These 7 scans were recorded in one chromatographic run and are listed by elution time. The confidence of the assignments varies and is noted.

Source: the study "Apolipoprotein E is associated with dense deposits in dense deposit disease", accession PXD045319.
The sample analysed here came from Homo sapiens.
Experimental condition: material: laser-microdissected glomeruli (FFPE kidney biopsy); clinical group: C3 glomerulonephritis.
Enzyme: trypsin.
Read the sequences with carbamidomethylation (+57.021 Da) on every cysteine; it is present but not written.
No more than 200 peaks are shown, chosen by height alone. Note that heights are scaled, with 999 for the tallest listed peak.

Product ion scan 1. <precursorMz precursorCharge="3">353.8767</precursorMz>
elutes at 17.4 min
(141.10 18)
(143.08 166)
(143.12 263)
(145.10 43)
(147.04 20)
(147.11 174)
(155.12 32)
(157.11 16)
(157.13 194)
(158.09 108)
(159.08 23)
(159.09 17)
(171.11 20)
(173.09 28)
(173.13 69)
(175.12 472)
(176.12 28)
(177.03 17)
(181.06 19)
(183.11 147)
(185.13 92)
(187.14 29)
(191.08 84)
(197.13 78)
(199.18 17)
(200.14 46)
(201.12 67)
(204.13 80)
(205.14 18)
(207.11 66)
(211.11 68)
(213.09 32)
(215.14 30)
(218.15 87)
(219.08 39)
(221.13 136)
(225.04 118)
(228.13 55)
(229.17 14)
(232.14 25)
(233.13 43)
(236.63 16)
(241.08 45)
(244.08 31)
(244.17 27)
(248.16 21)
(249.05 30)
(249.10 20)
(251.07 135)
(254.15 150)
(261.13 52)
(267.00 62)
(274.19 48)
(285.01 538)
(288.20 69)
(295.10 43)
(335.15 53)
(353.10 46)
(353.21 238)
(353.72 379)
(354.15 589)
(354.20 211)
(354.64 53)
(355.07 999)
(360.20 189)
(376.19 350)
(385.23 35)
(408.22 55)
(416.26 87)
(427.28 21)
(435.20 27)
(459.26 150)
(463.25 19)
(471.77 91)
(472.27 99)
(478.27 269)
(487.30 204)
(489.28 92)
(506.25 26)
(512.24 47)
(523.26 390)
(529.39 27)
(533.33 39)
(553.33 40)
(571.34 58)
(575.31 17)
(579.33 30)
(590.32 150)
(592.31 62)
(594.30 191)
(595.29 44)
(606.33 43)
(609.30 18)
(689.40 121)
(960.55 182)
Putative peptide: VEK[Methyl]VTISNR
Assignment confidence: strong, 90%
Not ruled out: none
Neutral mass: 1058.608 Da
Identified fragments:
  157.11 y1-H2O
  158.09 y1-NH3
  175.12 y1
  176.12 y1 M+1
  201.12 a2
  211.11 b2-H2O
  236.63 y4-NH3++
  376.19 y3
  416.26 y7++
  471.77 y8-H2O++
  472.27 y8-NH3++
  489.28 y4
  553.33 b5-H2O
  571.34 b5
  590.32 y5
  689.40 y6
  960.55 y8

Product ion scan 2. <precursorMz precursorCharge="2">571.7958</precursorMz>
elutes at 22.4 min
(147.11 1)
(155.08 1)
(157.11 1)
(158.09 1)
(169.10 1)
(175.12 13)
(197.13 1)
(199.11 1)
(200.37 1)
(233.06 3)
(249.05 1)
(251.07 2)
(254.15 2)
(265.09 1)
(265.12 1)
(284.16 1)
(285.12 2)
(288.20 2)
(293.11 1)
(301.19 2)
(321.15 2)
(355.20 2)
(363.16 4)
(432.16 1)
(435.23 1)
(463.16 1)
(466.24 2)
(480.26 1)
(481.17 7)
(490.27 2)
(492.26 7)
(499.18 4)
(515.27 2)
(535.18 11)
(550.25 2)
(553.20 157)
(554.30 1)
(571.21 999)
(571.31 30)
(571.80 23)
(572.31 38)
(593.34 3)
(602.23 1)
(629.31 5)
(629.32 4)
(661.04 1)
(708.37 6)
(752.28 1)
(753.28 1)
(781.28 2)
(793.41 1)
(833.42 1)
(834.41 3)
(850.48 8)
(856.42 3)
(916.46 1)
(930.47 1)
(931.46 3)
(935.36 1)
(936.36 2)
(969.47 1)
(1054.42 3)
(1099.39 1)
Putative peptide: YEK[Methyl]DIAAYR
Assignment confidence: weak, 40%
Not ruled out: none
Neutral mass: 1141.577 Da
Identified fragments:
  157.11 y1-H2O
  158.09 y1-NH3
  175.12 y1
  265.12 a2
  293.11 b2
  480.26 y4
  490.27 y8++
  550.25 b4
  571.80 precursor++
  593.34 y5
  708.37 y6
  850.48 y7

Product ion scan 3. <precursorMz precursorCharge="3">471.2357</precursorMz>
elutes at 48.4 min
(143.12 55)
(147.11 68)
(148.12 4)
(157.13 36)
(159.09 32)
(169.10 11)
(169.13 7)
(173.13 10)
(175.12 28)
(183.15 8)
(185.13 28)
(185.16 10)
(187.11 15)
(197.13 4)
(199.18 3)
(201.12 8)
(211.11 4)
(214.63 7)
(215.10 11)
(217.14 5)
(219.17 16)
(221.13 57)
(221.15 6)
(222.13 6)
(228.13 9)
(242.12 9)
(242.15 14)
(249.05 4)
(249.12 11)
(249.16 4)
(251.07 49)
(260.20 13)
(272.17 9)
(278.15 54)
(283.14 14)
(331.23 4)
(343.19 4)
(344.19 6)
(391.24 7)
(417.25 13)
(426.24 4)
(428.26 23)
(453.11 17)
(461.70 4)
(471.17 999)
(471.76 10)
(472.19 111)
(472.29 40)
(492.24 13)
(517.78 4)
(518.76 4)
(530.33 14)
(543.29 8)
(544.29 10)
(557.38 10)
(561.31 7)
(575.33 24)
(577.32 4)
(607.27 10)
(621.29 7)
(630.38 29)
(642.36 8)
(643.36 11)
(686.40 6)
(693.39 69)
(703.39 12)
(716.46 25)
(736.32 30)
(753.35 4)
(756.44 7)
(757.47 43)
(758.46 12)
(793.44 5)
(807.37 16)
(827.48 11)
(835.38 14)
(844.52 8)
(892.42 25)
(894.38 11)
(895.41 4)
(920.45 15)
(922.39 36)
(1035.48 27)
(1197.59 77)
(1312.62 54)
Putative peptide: VDYK[Methyl]ADEWLMK
Assignment confidence: strong, 85%
Not ruled out: none
Neutral mass: 1410.685 Da
Identified fragments:
  147.11 y1
  148.12 y1 M+1
  159.09 immonium W
  187.11 a2
  215.10 b2
  278.15 y2
  391.24 y3
  492.24 int. DYK[Methyl]A
  517.78 y8++
  577.32 y4
  835.38 b7
  892.42 y7
  1197.59 y9
  1312.62 y10

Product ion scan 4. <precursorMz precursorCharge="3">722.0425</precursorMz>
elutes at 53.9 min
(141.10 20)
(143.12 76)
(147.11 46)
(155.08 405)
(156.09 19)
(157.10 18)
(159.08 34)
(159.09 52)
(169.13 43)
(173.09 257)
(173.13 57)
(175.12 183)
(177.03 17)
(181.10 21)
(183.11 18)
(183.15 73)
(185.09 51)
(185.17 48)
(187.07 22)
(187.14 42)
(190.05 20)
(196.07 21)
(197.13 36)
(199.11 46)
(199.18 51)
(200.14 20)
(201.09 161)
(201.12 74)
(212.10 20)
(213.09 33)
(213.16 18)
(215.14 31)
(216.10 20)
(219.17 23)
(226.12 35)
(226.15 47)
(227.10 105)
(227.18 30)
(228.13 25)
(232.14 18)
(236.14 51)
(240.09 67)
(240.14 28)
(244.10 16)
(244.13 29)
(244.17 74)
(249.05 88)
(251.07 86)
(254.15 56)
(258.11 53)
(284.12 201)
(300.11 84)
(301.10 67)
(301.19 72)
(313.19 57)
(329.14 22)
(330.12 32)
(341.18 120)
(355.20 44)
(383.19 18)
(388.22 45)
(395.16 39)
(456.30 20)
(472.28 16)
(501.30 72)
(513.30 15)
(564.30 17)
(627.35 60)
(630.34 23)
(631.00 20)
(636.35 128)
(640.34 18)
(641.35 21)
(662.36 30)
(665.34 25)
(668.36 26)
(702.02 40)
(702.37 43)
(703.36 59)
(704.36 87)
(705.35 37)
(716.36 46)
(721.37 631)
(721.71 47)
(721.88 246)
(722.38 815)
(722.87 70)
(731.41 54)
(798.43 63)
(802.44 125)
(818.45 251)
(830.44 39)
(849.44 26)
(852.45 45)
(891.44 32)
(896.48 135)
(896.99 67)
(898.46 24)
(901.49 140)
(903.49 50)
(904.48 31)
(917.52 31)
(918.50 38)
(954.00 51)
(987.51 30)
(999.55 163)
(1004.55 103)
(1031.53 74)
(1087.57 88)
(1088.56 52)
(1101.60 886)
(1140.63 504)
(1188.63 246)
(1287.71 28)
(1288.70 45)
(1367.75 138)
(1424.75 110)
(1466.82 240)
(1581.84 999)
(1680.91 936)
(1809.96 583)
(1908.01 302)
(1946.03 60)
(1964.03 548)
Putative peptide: AEGPEVDVNLPK[Methyl]ADVDISGPK
Assignment confidence: weak, 60%
Not ruled out: AEGPEVDVNLPKADVD[Methyl]ISGPK (very weak, 25%)
Source protein: Neuroblast differentiation-associated protein AHNAK (AHNAK, Q09666) | Neutral mass: 2163.106 Da
Identified fragments (first sequence):
  147.11 y1
  155.08 int. GP
  156.09 int. GP M+1
  159.08 int. EG-CO
  173.09 a2
  173.13 int. IS-CO
  183.11 int. IS-H2O
  187.07 int. EG
  199.11 int. PE-CO
  200.14 int. NL-CO
  201.09 b2
  201.12 int. IS
  226.15 y2-H2O
  227.10 int. PE
  228.13 int. NL
  244.17 y2
  258.11 b3
  284.12 int. EGP
  301.19 y3
  329.14 int. DVN
  355.20 int. ISGP
  383.19 int. GPEV
  388.22 y4
  501.30 y5
  627.35 y12++
  716.36 precursor-NH3+++
  896.48 y17-H2O++
  954.00 y18++
  1140.63 y11
  1367.75 y13
  1466.82 y14
  1581.84 y15
  1680.91 y16
  1809.96 y17
  1946.03 y19-H2O
  1964.03 y19

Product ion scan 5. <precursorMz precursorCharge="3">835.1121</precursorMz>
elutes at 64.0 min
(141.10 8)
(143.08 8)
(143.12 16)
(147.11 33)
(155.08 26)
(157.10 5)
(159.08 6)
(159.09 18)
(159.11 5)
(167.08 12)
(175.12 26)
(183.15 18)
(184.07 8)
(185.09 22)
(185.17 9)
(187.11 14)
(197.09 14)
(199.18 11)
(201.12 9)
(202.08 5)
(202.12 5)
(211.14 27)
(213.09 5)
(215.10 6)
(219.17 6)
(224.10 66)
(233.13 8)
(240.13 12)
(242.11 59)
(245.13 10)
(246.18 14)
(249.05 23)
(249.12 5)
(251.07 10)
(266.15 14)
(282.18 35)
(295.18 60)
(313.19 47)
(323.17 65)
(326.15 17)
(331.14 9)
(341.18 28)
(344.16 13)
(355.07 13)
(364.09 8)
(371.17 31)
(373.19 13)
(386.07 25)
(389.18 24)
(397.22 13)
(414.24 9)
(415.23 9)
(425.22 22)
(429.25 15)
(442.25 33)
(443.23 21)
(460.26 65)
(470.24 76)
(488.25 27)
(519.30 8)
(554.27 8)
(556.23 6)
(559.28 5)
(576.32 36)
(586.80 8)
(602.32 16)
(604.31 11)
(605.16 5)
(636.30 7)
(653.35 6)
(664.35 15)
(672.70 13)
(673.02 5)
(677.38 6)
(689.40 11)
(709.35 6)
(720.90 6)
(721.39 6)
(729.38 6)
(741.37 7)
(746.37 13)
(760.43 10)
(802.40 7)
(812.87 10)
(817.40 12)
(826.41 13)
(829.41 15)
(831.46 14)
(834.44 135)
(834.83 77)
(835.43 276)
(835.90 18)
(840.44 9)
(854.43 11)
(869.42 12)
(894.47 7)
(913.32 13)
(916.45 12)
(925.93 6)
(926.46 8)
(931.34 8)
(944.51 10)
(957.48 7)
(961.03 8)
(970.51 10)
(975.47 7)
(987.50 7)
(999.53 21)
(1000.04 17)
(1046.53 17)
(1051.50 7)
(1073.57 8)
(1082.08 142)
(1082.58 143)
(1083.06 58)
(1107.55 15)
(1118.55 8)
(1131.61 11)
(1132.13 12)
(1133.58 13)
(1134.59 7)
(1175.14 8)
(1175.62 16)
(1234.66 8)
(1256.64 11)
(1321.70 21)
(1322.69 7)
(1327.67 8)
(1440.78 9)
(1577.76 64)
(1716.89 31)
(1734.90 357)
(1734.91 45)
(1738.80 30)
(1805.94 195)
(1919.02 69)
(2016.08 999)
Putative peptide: GPSVFPLAPSSK[Methyl]STSGGTAALGCLVK
Assignment confidence: moderate, 80%
Not ruled out: none
Neutral mass: 2502.314 Da
Identified fragments:
  143.08 int. AA
  147.11 y1
  155.08 b2
  157.10 int. PS-CO
  159.08 int. GT
  159.11 int. SV-CO
  167.08 int. PS-H2O
  183.15 int. PL-CO
  184.07 int. SGG-H2O
  185.09 int. PS
  187.11 int. SV
  202.08 int. SGG
  211.14 int. PL
  224.10 b3-H2O
  242.11 b3
  245.13 int. FP
  246.18 y2
  282.18 int. PLA
  313.19 a4
  323.17 b4-H2O
  341.18 b4
  414.24 int. PSSK[Methyl]
  429.25 int. FPLA
  460.26 a5
  470.24 b5-H2O
  488.25 b5
  519.30 y4
  576.32 y5
  689.40 y6
  729.38 b15++
  760.43 y7
  894.47 y19-H2O++
  999.53 y21-H2O++
  1000.04 y21-NH3++
  1073.57 y22-NH3++
  1082.08 y22++
  1082.58 y22++ M+1
  1131.61 y23++
  1175.14 y24++
  1234.66 y13
  1716.89 y18-H2O
  1734.90 y18
  1805.94 y19
  1919.02 y20
  2016.08 y21

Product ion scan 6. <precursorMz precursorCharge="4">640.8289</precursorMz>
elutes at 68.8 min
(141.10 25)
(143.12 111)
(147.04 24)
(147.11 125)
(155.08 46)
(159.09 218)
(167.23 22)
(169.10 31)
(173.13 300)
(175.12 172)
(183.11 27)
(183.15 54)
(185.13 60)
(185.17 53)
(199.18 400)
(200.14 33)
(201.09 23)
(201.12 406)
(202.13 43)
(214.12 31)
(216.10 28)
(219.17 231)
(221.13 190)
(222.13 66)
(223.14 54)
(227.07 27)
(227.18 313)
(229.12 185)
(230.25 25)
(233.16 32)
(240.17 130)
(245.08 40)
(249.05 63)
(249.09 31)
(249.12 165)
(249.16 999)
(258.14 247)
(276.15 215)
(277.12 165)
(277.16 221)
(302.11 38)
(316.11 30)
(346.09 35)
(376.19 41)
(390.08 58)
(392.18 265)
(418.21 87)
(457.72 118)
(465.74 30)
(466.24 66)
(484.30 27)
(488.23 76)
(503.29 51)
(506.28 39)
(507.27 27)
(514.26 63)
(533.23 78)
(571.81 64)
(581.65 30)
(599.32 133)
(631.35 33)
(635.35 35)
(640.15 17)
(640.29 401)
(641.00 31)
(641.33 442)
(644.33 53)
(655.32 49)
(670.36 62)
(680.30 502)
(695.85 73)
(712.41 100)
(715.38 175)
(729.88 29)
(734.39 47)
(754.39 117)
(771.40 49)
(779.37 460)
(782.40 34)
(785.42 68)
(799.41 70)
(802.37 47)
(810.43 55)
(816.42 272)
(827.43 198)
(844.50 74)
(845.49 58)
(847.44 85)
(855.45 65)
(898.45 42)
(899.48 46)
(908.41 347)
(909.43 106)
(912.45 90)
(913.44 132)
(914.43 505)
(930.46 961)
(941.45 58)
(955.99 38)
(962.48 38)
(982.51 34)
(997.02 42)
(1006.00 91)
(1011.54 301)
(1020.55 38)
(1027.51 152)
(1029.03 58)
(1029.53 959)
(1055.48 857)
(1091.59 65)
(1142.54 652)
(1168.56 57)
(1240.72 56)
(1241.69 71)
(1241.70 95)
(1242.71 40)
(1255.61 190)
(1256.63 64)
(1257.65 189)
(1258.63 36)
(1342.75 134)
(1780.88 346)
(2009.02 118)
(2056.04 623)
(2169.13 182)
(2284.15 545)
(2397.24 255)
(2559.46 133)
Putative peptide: YLDIPK[Methyl]MLDAEDIVNTARPDEK
Assignment confidence: weak, 55%
Not ruled out: YLDIPKMLDAE[Methyl]DIVNTARPDEK (very weak, 15%); YLDIPKMLD[Methyl]AEDIVNTARPDEK (very weak, 10%)
Neutral mass: 2559.286 Da
Identified fragments (first sequence):
  147.11 y1
  249.16 a2
  258.14 y2-H2O
  276.15 y2
  277.16 b2
  316.11 int. DAE
  392.18 b3
  465.74 y8++
  484.30 int. IPK[Methyl]M
  488.23 y4
  571.81 y10++
  599.32 int. PK[Methyl]MLD
  644.33 y5
  670.36 int. PK[Methyl]MLDA
  715.38 y6
  799.41 y7-NH3
  816.42 y7
  912.45 y8-H2O
  913.44 y8-NH3
  930.46 y8
  1011.54 y9-H2O
  1029.53 y9
  1257.65 y11
  2056.04 y18
  2169.13 y19
  2284.15 y20
  2397.24 y21

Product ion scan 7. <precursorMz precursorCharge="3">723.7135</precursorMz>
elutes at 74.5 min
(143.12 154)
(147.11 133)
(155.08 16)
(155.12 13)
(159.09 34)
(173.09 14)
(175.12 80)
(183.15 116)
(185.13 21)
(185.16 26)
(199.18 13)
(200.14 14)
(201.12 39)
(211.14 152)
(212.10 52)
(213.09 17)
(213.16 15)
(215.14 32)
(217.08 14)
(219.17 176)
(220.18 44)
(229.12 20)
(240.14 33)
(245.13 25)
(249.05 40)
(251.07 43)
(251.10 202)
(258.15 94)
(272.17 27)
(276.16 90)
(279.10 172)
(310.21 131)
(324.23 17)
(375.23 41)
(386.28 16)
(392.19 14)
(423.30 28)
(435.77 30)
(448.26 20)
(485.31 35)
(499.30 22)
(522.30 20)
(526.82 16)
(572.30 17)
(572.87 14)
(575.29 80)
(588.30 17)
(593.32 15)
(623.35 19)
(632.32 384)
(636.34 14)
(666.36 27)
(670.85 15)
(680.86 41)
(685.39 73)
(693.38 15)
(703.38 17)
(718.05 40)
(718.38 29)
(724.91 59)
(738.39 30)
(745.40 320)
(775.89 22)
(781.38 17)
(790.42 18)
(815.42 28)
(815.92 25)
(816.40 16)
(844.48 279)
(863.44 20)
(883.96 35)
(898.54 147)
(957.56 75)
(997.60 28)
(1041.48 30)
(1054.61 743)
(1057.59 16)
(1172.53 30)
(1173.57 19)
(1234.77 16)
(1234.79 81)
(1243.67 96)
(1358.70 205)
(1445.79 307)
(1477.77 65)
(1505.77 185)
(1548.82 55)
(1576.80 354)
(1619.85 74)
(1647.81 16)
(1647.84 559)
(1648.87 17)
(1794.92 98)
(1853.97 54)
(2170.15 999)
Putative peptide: ATK[Methyl]EQLK[Methyl]AVMDDFAAFVEK
Assignment confidence: moderate, 75%
Not ruled out: ATKE[Methyl]QLK[Methyl]AVMDDFAAFVEK (very weak, 10%)
Source protein: Albumin (ALB, P02768) | Position in protein: 563-581 | Neutral mass: 2168.119 Da
Identified fragments (first sequence):
  147.11 y1
  155.08 b2-H2O
  173.09 b2
  258.15 y2-H2O
  276.16 y2
  375.23 y3
  499.30 b9++
  522.30 y4
  572.30 b5
  593.32 y5
  670.85 b12-H2O++
  685.39 b6
  790.42 y14-H2O++
  815.42 b15-H2O++
  815.92 b15-H2O++ M+1
  863.44 y15++
  898.54 b8
  997.60 b9
  1041.48 y9
  1172.53 y10
  1243.67 b11
  1358.70 b12
  1477.77 a13
  1505.77 b13
  1576.80 b14
  1619.85 a15
  1647.84 b15
  1794.92 b16